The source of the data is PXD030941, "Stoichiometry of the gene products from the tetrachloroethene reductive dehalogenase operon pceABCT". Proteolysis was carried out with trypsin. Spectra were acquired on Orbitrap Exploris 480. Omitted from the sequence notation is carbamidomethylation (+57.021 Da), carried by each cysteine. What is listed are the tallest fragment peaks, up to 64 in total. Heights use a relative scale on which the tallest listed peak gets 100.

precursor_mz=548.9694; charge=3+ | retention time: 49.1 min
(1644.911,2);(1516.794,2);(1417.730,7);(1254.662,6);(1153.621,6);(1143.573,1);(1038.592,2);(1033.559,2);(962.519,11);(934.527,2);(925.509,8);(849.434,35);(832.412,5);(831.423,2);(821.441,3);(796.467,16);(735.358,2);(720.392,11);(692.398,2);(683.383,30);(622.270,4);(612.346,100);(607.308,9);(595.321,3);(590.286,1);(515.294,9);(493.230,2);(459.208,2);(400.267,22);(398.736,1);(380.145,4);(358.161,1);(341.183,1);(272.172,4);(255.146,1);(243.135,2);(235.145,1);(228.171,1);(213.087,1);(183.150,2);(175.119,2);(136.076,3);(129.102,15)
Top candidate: KVYTDLELAPDKPR (99%)
Modified residues: none
Molecular formula: C74H121N19O23
Monoisotopic mass: 1643.8883 Da
Matched intensity: 92%
Backbone bonds with an ion: 13 of 13
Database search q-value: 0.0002
Specificity: one end was not made by the enzyme
Fragment assignments: y1+ 175.12, y2+ 272.17, y3+ 400.27, y4+ 515.29, y5+ 612.35, y6+ 683.38, y7+ 796.47, y7++ 398.74, y8+ 925.51, y9+ 1038.59, y10+ 1153.62, y11+ 1254.66, y12+ 1417.73, y13+ 1516.79, b2+ 228.17, b5+ 607.31, b6+ 720.39, b7+ 849.43, b8+ 962.52, b9+ 1033.56, y2-NH3+ 255.15, y5-NH3+ 595.32, b5-NH3+ 590.29, b7-H2O+ 831.42, b7-NH3+ 832.41, a6+ 692.40, a7+ 821.44, a8+ 934.53, internal-PD 213.09, internal-LE 243.14, internal-PDK 341.18, internal-DLE 358.16, internal-YTD 380.15, internal-TDLE 459.21, internal-YTDL 493.23, imm Y 136.08